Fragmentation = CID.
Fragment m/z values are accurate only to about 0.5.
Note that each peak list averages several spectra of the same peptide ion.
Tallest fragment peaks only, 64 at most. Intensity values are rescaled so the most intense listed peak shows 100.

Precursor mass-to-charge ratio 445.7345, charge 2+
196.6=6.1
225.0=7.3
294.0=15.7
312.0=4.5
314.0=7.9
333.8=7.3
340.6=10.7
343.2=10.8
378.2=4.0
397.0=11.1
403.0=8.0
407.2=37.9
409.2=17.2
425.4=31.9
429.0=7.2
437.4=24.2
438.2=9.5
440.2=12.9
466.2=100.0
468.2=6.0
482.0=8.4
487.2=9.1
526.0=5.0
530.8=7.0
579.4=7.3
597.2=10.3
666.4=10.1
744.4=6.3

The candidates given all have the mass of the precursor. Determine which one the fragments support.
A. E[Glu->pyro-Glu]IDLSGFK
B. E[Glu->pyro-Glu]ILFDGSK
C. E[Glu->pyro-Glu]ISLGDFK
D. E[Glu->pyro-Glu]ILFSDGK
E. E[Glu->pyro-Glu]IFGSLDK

C; E[Glu->pyro-Glu]ISLGDFK. Matched b and y ions by option: 8 for A, 4 for B, 12 for C, 4 for D and 5 for E.

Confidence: 0.99
Matched peaks: y(4) = 466.2; b(4)-H2O = 407.2; b(4) = 425.4; y(3) = 409.2; y(2) or b(3)-H2O = 294.0; b(6) = 597.2; y(6) = 666.4; b(5) = 482.0; b(2) = 225.0; y(6)++ = 333.8; b(7) = 744.4; b(3) = 312.0